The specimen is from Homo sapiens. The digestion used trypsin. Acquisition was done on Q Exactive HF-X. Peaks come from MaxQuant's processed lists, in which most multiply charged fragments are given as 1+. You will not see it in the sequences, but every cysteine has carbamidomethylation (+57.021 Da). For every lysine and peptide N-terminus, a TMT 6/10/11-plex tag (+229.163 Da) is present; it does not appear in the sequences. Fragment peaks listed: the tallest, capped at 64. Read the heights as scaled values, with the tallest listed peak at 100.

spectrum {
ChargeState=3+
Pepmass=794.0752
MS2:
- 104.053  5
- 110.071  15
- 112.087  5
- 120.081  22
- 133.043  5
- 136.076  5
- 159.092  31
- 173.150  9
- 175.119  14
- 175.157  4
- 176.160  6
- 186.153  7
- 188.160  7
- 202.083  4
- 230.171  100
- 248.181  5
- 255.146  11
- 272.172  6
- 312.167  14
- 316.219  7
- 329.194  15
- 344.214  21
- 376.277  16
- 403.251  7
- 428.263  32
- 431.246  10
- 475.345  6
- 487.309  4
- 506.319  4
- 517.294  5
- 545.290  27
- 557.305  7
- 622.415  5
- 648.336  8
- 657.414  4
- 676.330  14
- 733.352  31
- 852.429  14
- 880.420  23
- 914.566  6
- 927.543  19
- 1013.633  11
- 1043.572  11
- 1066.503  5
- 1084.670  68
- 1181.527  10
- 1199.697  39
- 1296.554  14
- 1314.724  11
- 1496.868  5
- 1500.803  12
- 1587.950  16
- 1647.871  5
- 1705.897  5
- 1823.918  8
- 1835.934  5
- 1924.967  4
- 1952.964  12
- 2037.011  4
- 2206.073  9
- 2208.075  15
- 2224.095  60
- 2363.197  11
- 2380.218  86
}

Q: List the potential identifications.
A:
- NSNMGFWDDAVKEVGPR [near certain]

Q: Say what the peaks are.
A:
mz,ion
104.05,Imm-M
112.09,Imm-R-NH3
120.08,Imm-F
159.09,Imm-W
175.12,y1
202.08,int(SN)
230.17,tag ion
255.15,y2-NH3
272.17,y2
312.17,y3-NH3
316.22,a1
329.19,y3
344.21,b1
403.25,a2
428.26,y4
431.25,b2
487.31,int(KE)
517.29,a3
545.29,b3
557.31,y5
648.34,a4
657.41,int(AVKE)
676.33,b4
733.35,b5
852.43,a6
880.42,b6
914.57,y6
1013.63,y7
1066.50,b7
1084.67,y8
1181.53,b8
1199.70,y9
1296.55,b9
1314.72,y10
1500.80,y11
1647.87,y12
1823.92,b12
1835.93,y14
1924.97,a13
1952.96,b13
2037.01,y16
2380.22,precursor

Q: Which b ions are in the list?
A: b1, b2, b3, b4, b5, b6, b7, b8, b9, b12 and b13.

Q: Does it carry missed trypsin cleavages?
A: Count: 1. Location: after K12.

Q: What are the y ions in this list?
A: y1, y2, y3, y4, y5, y6, y7, y8, y9, y10, y11, y12, y14 and y16.

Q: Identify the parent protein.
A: GRB10-interacting GYF protein 2 (GIGYF2, Q6Y7W6), residues 1073 to 1089.